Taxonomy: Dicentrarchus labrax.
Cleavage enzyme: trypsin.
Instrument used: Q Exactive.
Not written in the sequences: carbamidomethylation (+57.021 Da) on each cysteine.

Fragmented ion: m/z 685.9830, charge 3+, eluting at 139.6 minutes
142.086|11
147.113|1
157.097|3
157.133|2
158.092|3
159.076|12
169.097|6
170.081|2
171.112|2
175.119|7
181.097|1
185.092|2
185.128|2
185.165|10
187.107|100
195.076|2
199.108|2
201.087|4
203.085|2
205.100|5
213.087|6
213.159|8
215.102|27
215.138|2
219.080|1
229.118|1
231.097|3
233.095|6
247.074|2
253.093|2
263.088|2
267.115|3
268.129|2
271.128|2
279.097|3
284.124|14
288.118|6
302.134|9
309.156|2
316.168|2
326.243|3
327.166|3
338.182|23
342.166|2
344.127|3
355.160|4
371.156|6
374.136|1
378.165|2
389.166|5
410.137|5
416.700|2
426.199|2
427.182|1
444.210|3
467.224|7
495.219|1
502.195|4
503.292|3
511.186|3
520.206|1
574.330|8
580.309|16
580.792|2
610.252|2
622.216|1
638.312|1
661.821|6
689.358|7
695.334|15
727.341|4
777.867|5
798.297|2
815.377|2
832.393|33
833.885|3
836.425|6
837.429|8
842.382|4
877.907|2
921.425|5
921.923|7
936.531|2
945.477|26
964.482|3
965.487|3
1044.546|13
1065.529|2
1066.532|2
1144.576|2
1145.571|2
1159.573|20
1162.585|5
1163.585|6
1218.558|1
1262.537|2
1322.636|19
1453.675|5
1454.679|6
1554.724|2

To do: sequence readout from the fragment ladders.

Precursor m/z 685.9830, charge 3+, neutral mass 2054.927 Da.

Reading the y ions from the C-terminus, with water plus a proton (19.018) as the start:
y1 175.119: +156.101 = R
y2 338.182: +163.063 = Y
y3 467.224: +129.042 = E
y4 580.309: +113.085 = L/I
y5 695.334: +115.025 = D
y6 832.393: +137.059 = H
y7 945.477: +113.084 = L/I
y8 1044.546: +99.069 = V
y9 1159.573: +115.027 = D
y10 1322.636: +163.063 = Y
y11 1453.675: +131.039 = M
y12 1554.724: +101.049 = T
From the last y ion to the intact peptide (MH+): 501.21 = a stretch of undetermined residues

b ladder (N-terminus first), start = proton (1.007):
b2 215.102: +214.095 = perhaps D + V (order unknown)
b3 302.134: +87.032 = S

Across the two ladders, b 302.134 to the complement of y 1554.724: 200.08 = perhaps A + E (order unknown)

These singly charged ions give only part of the sequence: <gap 214.095>S<gap 200.08>TMYDVLHDLEYR. L = Leu or Ile.

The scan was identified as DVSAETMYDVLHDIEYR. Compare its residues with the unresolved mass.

214.095 = DV (calculated 214.095)
200.08 = AE (calculated 200.080)
The whole peptide comes to 2054.926 Da, against 2054.927 measured.

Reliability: confident
Assigned peaks: {"y1": 175.119, "y2": 338.182, "y3": 467.224, "y4": 580.309, "y5": 695.334, "y6": 832.393, "y6++": 416.700, "y7": 945.477, "y8": 1044.546, "y9": 1159.573, "y10": 1322.636, "y10++": 661.821, "y11": 1453.675, "y11++": 727.341, "y12": 1554.724, "y12++": 777.867, "y13++": 842.382, "y14++": 877.907, "y15++": 921.425, "b2": 215.102, "b3": 302.134, "y1-NH3": 158.092, "b3-H2O": 284.124, "b4-H2O": 355.160, "a2": 187.107, "internal SA": 159.076, "internal AE": 201.087, "internal TM-CO": 205.100, "internal ET-H2O": 213.087, "internal DI": 229.118, "internal ET": 231.097, "internal TM": 233.095, "internal HD": 253.093, "internal YD": 279.097, "internal SAE": 288.118, "internal YDV": 378.165, "internal SAET": 389.166, "internal MYD": 410.137, "internal HDIE": 495.219, "internal TMYD": 511.186, "y15++ M+1": 921.923, "y11 M+1": 1454.679}
Another precursor seems to contribute: LVLAMMMTPTQFDASQLR, charge 3, m/z 685.01; its peaks: b2 213.159, b3 326.243, y4 503.292, y5 574.330, y6 689.358, y7 836.425, y8 964.482, y9 1065.529, y10 1162.585